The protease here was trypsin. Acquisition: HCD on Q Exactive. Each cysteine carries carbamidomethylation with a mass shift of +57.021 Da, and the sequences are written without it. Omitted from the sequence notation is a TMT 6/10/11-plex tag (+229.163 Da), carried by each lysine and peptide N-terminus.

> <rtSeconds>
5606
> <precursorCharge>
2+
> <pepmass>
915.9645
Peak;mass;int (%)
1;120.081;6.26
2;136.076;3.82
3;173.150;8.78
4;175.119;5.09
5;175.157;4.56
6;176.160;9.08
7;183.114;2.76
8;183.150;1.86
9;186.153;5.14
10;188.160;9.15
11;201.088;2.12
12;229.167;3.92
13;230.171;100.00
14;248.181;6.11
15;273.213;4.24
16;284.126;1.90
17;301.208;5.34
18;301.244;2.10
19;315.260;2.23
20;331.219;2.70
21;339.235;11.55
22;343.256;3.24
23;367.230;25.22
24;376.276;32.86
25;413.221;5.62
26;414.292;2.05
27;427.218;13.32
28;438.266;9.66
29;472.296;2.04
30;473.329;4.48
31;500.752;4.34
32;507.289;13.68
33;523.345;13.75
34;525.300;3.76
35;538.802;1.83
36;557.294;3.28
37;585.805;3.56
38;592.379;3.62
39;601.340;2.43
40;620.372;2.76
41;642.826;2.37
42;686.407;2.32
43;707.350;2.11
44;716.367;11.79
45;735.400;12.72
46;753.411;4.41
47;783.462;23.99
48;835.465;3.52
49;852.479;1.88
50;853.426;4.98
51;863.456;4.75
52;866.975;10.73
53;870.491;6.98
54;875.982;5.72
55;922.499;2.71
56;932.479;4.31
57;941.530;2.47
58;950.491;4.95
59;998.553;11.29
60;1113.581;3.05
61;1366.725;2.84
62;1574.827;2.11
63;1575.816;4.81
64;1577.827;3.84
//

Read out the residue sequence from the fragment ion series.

Given a precursor m/z of 915.9645 and a charge of 2+, the neutral mass equals 1829.914 Da.

Stepping through the y ions from the C-terminus, beginning from water plus a proton (19.018):
y1 376.276: +357.258 = K(+229.16)
y2 523.345: +147.069 = F
y3 686.407: +163.062 = Y
y4 783.462: +97.055 = P
y5 870.491: +87.029 = S
y6 941.530: +71.039 = A
y7 998.553: +57.023 = G
y8 1113.581: +115.028 = D
Remaining mass between the last y ion and MH+: 717.34 = unidentified residues

We read the b series from the N-terminus, starting from a proton (1.007):
b1 367.230: +366.223 = H with the terminal +229.16
b2 438.266: +71.036 = A

Between the cleavages of b 438.266 and y 1113.581, by the precursor mass: 280.08 = unidentified residues

What the steps support is HA[280.08 Da]DGASPYFK; they leave the rest open.

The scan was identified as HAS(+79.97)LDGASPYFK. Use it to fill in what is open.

280.08 = S(+79.97)L (calculated 280.082)
The peptide's calculated mass is 1829.912 Da.

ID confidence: confident
Fragment annotation: 120.081 is Imm-F, 136.076 is Imm-Y, 230.171 is whole tag, 339.235 is a1, 367.230 is b1, 376.276 is y1, 438.266 is b2, 507.289 is b3-H3PO4, 523.345 is y2, 557.294 is y8^2+, 620.372 is b4-H3PO4, 686.407 is y3, 735.400 is b5-H3PO4, 783.462 is y4, 852.479 is y5-H2O, 863.456 is b7-H3PO4, 866.975 is precursor-H3PO4^2+, 870.491 is y5, 941.530 is y6, 950.491 is b8-H3PO4, 998.553 is y7, 1113.581 is y8, 1366.725 is y11-H3PO4